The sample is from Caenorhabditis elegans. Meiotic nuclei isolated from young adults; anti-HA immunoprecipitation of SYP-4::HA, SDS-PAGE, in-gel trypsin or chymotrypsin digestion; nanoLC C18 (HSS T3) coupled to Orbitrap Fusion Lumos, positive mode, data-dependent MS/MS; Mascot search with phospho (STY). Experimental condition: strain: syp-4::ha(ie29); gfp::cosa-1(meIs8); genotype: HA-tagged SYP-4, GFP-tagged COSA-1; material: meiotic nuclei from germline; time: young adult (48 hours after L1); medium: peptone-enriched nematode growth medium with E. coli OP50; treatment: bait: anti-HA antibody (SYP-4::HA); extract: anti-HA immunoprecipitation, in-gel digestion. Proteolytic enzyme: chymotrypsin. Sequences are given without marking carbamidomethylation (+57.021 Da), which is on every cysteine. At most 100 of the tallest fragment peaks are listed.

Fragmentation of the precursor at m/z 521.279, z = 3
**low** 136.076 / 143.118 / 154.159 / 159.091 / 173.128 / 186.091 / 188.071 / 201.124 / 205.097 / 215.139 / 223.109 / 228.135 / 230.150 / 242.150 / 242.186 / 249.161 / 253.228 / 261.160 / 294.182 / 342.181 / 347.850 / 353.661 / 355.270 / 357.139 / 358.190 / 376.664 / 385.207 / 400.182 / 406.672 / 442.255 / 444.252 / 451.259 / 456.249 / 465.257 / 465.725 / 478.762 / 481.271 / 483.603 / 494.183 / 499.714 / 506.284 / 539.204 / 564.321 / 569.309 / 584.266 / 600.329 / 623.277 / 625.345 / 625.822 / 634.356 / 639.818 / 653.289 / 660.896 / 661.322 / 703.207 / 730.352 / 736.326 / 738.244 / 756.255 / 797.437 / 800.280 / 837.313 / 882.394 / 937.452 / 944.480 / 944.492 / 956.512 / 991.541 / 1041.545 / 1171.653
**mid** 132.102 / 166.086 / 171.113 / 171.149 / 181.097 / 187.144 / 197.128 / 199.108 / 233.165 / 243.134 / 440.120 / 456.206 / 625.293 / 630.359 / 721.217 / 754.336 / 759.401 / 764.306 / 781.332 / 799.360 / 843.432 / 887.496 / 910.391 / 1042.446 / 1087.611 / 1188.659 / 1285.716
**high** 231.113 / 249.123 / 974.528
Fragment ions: 132.102 is y1 +L; 630.359 is y5; 759.401 is y6 +E; 887.496 is y7 +K; 444.252 is y7^2+; 974.528 is y8 +S; 1087.611 is y9 +I; 1188.659 is y10 +T; 1285.716 is y11 +P; 956.512 is y8-18; 478.762 is y8-18^2+; 634.356 is y11-18^2+; 249.123 is a2
Candidate: EFPTISKENRDLL
Certainty: confident, 99%
Other contenders: nothing close
Matched intensity: 30%; Bonds covered: 8 of 12; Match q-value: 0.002; Termini: one end was not made by the enzyme; Residues whose order the peaks leave open: E1-F2, N9-L12